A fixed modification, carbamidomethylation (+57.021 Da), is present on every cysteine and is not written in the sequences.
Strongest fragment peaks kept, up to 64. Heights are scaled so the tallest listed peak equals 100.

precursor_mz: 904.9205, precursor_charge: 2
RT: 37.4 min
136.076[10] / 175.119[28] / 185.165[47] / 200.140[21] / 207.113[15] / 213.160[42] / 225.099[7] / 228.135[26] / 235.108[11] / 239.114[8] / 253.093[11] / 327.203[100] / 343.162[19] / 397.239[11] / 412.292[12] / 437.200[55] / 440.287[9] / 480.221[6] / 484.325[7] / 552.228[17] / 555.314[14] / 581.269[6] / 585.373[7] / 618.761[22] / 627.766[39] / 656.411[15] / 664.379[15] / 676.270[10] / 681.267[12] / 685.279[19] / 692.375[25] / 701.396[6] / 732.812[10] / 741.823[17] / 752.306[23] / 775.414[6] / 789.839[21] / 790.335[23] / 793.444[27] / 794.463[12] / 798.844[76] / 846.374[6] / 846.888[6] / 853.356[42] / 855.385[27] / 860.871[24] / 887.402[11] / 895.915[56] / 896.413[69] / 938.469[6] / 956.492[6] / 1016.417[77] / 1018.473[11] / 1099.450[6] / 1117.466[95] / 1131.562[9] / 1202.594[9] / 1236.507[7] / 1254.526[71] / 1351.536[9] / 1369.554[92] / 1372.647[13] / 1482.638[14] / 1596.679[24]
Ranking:
1. VINIDHTYTAEDMMR, high, 99%
PTMs: none; Elemental formula: C76H121N21O26S2; Calculated mass: 1807.8233 Da; Mass error: +1.7 ppm; Bond coverage: 13 of 14; Protein match: Formyltetrahydrofolate deformylase (purU, A0A6L9JV61); Position in protein: 236-250; Organism: Photorhabdus laumondii; Precursor neutral mass: 1807.826 Da; Stretches of unproven order: none
Peak identities: 136.076 (Imm-Y); 175.119 (y1); 185.165 (a2); 200.140 (int IN-CO); 213.160 (b2); 225.099 (int DH-CO); 228.135 (int IN); 239.114 (int HT); 253.093 (int DH); 327.203 (b3); 343.162 (int NID); 412.292 (a4); 437.200 (y3); 440.287 (b4); 480.221 (int NIDH); 552.228 (y4); 555.314 (b5); 618.761 (y10-H2O^2); 627.766 (y10^2); 664.379 (a6); 676.270 (y11-H2O^2); 681.267 (y5); 685.279 (y11^2); 692.375 (b6); 732.812 (y12-H2O^2); 741.823 (y12^2); 752.306 (y6); 775.414 (b7-H2O); 789.839 (y13-H2O^2); 790.335 (y13-NH3^2); 798.844 (y13^2); 846.374 (y14-H2O^2); 846.888 (y14-H2O^2 M+1); 853.356 (y7); 855.385 (y14^2); 895.915 (prec-H2O^2); 896.413 (prec-NH3^2); 938.469 (b8-H2O); 956.492 (b8); 1016.417 (y8); 1099.450 (y9-H2O); 1117.466 (y9); 1236.507 (y10-H2O); 1254.526 (y10); 1351.536 (y11-H2O); 1369.554 (y11); 1372.647 (b12); 1482.638 (y12); 1596.679 (y13)

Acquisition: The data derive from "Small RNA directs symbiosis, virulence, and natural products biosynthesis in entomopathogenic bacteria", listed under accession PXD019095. Sampled organism(s): Photorhabdus laumondii. The peptides come from proteins digested with trypsin. MS/MS acquired on Q Exactive.